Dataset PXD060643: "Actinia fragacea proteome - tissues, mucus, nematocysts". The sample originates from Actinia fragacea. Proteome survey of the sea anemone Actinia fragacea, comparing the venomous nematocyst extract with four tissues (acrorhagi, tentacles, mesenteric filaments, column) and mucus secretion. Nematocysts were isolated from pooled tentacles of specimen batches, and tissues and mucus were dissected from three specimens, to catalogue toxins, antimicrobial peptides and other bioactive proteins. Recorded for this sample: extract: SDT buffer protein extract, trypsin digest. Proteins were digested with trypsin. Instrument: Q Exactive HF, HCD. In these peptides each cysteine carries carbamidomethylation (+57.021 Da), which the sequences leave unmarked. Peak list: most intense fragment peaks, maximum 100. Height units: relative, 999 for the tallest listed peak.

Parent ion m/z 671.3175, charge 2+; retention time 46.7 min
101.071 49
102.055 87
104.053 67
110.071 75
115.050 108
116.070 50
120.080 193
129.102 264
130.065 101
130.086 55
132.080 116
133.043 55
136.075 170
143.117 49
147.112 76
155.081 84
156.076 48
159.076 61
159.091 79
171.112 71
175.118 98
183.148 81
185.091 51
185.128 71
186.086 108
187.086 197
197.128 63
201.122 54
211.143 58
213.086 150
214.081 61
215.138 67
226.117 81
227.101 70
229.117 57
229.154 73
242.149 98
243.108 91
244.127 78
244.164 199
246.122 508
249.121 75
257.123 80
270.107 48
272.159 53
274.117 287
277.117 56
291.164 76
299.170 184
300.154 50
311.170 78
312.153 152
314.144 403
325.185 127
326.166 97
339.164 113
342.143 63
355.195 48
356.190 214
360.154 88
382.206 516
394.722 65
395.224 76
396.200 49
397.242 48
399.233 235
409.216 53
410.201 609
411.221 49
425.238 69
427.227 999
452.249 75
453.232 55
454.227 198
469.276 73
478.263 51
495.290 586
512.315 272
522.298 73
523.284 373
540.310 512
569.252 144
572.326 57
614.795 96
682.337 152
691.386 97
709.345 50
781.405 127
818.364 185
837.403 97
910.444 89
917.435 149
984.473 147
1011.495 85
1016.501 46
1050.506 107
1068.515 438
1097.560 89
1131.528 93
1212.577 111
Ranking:
- SWGTEVIDYGSK, probability 99%
Mods: none
Formula: C60H88N14O21
Theoretical neutral mass: 1340.6248 Da
Error: -3.3 ppm
Cleavages seen: 9 of 11
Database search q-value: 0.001
Ions assigned: 102.055 -> imm. E, 129.102 -> y1-H2O, 130.086 -> y1-NH3, 136.075 -> imm. Y, 147.112 -> y1, 159.091 -> imm. W, 246.122 -> a2, 274.117 -> b2, 291.164 -> y3, 454.227 -> y4, 569.252 -> y5, 682.337 -> y6, 781.405 -> y7, 910.444 -> y8, 1011.495 -> y9, 1050.506 -> y10-H2O, 1068.515 -> y10